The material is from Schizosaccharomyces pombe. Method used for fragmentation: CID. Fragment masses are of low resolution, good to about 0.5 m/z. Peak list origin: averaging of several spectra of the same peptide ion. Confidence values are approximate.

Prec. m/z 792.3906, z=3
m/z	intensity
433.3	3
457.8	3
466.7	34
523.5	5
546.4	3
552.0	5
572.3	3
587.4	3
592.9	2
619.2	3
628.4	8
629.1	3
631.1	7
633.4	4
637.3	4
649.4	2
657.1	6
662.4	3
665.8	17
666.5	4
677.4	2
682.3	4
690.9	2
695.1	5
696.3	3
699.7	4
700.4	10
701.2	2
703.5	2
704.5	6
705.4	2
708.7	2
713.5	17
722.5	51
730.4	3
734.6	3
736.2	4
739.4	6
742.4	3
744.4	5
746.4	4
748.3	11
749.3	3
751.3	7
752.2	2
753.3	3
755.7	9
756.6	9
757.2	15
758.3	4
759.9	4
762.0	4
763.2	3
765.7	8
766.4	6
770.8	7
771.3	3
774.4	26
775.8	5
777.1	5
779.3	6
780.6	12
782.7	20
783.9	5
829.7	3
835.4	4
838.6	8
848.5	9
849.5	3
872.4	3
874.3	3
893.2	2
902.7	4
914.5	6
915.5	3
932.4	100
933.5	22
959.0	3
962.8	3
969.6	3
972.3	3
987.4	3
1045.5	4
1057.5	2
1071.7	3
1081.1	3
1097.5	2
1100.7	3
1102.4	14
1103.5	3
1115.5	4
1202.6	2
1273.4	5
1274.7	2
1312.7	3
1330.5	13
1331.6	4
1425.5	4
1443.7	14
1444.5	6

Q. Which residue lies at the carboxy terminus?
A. The residue is arginine (R).

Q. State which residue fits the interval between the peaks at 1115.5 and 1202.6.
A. Subtraction gives 87.1, which matches the residue mass of serine (S) (87.0).

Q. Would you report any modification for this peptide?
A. Negative.

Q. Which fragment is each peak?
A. 748.3 (y6); 835.4 (y7 +S); 932.4 (y8 +P); 466.7 (y8++); 1045.5 (y9 +L); 1102.4 (y10 +G); 751.3 (y14++); 838.6 (y16++ +SS); 959.0 (y18++ +LQ); 572.3 (b5); 700.4 (b6 +Q); 874.3 (b8 +SS); 987.4 (b9 +L); 1115.5 (b10 +Q); 1202.6 (b11 +S); 1330.5 (b13 +AG); 665.8 (b13++); 1443.7 (b14 +L); 722.5 (b14++); 682.3 (b6-H2O); 1097.5 (b10-H2O); 713.5 (b14-H2O++); 749.3 (y6 isotope); 933.5 (y8 isotope); 1103.5 (y10 isotope); 1331.6 (b13 isotope); 1444.5 (b14 isotope)

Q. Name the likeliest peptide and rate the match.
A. TLDELQSSLQSAGLPSDSIEER (prob. 0.99)

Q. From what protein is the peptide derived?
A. Probable nucleolar GTP-binding protein 1 (nog1, O94659), residues 520 to 541.

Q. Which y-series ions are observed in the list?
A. y6, y7, y8, y9, y10, y14, y16 and y18.